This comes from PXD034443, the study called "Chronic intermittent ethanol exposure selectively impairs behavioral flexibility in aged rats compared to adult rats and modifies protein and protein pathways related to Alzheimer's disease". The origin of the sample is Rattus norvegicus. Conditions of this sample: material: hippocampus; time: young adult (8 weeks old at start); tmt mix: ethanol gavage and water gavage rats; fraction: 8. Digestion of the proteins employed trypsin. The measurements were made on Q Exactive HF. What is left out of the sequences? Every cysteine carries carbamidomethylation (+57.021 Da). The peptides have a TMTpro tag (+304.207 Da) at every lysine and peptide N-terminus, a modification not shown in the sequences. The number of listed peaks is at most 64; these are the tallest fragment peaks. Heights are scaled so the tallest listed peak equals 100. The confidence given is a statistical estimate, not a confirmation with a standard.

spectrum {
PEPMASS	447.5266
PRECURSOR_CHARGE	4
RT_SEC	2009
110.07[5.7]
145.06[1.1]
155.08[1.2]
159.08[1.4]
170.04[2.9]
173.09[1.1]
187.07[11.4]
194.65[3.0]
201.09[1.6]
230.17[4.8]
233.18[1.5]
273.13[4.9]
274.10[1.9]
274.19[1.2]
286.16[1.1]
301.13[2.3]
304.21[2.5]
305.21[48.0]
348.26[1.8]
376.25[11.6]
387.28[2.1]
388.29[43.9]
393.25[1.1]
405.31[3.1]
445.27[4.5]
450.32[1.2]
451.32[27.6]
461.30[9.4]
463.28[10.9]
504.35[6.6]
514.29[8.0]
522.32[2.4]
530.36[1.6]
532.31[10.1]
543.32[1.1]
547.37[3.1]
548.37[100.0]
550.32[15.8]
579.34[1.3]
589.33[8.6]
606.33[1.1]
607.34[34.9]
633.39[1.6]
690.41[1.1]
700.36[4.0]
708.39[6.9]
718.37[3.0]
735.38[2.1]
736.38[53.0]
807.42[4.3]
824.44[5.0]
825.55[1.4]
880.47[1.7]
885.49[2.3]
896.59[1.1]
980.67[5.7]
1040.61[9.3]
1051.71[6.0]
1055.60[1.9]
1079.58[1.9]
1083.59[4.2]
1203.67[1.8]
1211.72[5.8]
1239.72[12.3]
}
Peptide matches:
1. ASSGEAKPK	near certain
Formula: C60[13C]21H138N14[15N]6O23
Precursor error: +0.1 ppm
Backbone bonds with an ion: 8 of 8
Order not fixed by the main ion series: none
Labelled peaks:
internal-SG 145.06
internal-GE-28 159.08
internal-EA-28 173.09
internal-GE 187.07
internal-EA 201.09
internal-SGE 274.10
intact tag 305.21
a1 348.26
b1 376.25
b2-18 445.27
y1 451.32
b2 463.28
internal-AK 504.35
a3 522.32
y2-18 530.36
b3-18 532.31
y2 548.37
b3 550.32
a4 579.34
b4-18 589.33
b4 607.34
internal-EAK 633.39
internal-GEAK 690.41
a5 708.39
b5-18 718.37
b5 736.38
b6 807.42
y3 980.67
y4 1051.71
a7 1211.72
b7 1239.72